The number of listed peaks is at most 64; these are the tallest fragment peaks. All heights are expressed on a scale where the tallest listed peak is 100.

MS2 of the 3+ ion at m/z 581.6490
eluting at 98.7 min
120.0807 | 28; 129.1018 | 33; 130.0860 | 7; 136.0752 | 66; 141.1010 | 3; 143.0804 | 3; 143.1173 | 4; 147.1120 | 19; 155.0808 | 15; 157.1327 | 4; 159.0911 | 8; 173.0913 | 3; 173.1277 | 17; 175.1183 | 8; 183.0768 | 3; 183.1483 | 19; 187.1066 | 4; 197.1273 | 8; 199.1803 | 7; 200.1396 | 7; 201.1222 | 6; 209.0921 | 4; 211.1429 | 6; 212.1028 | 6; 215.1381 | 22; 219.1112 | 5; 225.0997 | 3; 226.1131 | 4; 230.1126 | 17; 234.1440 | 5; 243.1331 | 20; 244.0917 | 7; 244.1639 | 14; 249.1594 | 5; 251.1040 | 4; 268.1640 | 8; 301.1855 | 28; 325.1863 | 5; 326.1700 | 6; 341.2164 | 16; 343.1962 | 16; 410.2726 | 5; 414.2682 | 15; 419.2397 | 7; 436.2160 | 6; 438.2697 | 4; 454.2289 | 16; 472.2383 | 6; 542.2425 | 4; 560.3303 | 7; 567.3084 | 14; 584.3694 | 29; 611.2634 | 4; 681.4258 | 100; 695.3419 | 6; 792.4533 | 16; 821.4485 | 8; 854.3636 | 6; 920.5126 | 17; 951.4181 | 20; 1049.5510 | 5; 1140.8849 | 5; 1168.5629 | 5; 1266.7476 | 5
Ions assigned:
y1 +K 147.1120
y2 +P 244.1639
y3 +G 301.1855
y4 +L 414.2682
y6 +GL 584.3694
y7 +P 681.4258
y7²⁺ 341.2164
b2 +EL 243.1331
b4 +TQ 472.2383
y1-H2O 129.1018
y1-NH3 130.0860
y8-NH3 792.4533
b3-H2O 326.1700
b4-H2O 454.2289
b5-H2O 567.3084
a2 215.1381
int. PG 155.0808
int. TQ-H2O 212.1028
int. TQ 230.1126
int. DQ 244.0917
int. PGL 268.1640
int. LTQ-H2O 325.1863
int. LTQ 343.1962
int. PGLLG 438.2697
imm Y 136.0752
Possible identities:
* ELTQIYADQPGLLGPK: 99%
Calculated monoisotopic mass: 1741.9251 Da
Share of listed intensity explained: 65%
Bonds covered: 8 of 15
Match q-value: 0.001
Species: Mytilus edulis
Order not fixed by the main ion series: E1-L2, T3-Q4, I5-Q9, G11-L12

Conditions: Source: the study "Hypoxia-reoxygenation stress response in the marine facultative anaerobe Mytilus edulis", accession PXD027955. The sample comes from Mytilus edulis. Sample details: material: digestive gland mitochondria; extract: phosphoprotein enrichment; treatment: normoxic control. Protein cleavage by trypsin. Data acquired on Q Exactive.